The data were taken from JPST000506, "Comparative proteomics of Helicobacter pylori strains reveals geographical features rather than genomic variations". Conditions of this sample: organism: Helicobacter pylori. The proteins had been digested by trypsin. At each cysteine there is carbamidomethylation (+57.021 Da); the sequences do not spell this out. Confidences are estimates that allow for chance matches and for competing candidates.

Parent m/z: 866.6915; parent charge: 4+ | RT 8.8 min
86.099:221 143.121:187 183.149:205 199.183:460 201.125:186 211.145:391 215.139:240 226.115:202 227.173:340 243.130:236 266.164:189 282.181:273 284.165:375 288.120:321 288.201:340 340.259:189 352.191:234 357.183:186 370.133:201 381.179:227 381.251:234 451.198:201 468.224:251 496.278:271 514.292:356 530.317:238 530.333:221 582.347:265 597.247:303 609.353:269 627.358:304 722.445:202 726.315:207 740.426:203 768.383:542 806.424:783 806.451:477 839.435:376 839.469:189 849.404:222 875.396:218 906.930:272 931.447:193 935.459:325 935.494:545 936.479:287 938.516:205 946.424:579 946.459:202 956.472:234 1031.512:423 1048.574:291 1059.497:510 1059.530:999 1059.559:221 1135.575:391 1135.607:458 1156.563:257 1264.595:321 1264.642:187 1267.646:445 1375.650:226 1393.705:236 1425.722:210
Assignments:
| m/z | ion |
|---|---|
| 284.165 | y2+ |
| 381.179 | y3-H2O+ |
| 768.383 | y7+ |
| 839.435 | y8+ |
| 849.404 | y18++ |
| 906.930 | y19++ |
| 938.516 | y9+ |
| 946.424 | b9+ |
| 956.472 | y20++ |
| 1031.512 | a10+ |
| 1059.530 | b10+ |
| 1156.563 | b11+ |
| 1267.646 | y12+ |
| 1425.722 | y14+ |
Peptide matches: {"ANGRAPYTDLPIAVLVN[+0.9840]GGSASASEIVAGALQDHK": 0.85}
Mods: deamidation on N17
Chemical formula: C150H243N43O51
Explained intensity: 27%
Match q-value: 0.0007
Source protein: Peptidase S41 (AA973_06135, A0A1A9HCS9)
Organism: Helicobacter pylori
Measured neutral mass: 3462.737 Da
Order taken from the database: A1-D9, I12-L15, G18-A21, S22-A23, S24-I26, G29-D33, H34-K35